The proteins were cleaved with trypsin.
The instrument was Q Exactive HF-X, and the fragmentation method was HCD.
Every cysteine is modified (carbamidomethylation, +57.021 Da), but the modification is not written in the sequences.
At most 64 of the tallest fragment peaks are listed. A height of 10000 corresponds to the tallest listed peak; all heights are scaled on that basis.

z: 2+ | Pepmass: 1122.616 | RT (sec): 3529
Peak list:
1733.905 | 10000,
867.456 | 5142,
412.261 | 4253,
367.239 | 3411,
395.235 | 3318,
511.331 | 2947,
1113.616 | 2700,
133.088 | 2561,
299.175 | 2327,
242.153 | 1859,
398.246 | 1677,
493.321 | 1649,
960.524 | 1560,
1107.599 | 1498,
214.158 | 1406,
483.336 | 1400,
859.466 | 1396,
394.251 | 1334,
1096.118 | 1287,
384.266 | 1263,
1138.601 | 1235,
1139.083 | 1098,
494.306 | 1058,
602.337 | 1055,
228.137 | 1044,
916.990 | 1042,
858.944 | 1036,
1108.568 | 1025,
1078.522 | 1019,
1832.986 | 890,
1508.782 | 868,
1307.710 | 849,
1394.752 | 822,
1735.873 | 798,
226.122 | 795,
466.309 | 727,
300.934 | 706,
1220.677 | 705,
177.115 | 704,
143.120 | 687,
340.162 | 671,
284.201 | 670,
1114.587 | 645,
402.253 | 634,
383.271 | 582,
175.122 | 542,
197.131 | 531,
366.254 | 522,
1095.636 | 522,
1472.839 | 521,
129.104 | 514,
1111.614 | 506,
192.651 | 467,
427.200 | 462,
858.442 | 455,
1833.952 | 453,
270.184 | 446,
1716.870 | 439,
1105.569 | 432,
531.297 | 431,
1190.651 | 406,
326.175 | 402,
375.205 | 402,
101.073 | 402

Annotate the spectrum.
101.073 -> a1 | 175.122 -> y1 | 197.131 -> internal VP | 214.158 -> a2 | 226.122 -> internal PQ | 228.137 -> internal NL | 242.153 -> b2 | 270.184 -> internal GIV | 284.201 -> internal IGI | 299.175 -> b3 | 367.239 -> internal GIVP | 383.271 -> internal IGIV | 384.266 -> a4 | 394.251 -> b4-H2O | 395.235 -> b4-NH3 | 402.253 -> y3 | 412.261 -> b4 | 427.200 -> internal PQNS | 483.336 -> a5 | 493.321 -> b5-H2O | 494.306 -> b5-NH3 | 511.331 -> b5 | 531.297 -> y4 | 602.337 -> y5 | 858.442 -> y16-H2O²⁺ | 858.944 -> y16-NH3²⁺ | 859.466 -> y8 | 867.456 -> y16²⁺ | 916.990 -> y17²⁺ | 960.524 -> y9 | 1107.599 -> y10 | 1113.616 -> prec-H2O²⁺ | 1220.677 -> y11 | 1307.710 -> y12 | 1394.752 -> y13 | 1508.782 -> y14 | 1716.870 -> y16-NH3 | 1733.905 -> y16 | 1832.986 -> y17

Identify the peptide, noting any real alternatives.
QIGIVPQNSSLFTGSIAENLR, 99%

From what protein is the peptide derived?
ATP-binding protein (CKN69_07080, A0A7Z8G498, Carnobacterium divergens), residues 413 to 433.

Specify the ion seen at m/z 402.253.
m/z 402.253 represents y3, namely the last 3 residues (NLR), charge 1+.

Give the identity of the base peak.
m/z 1733.905 represents y16, namely the last 16 residues (PQNSSLFTGSIAENLR), charge 1+.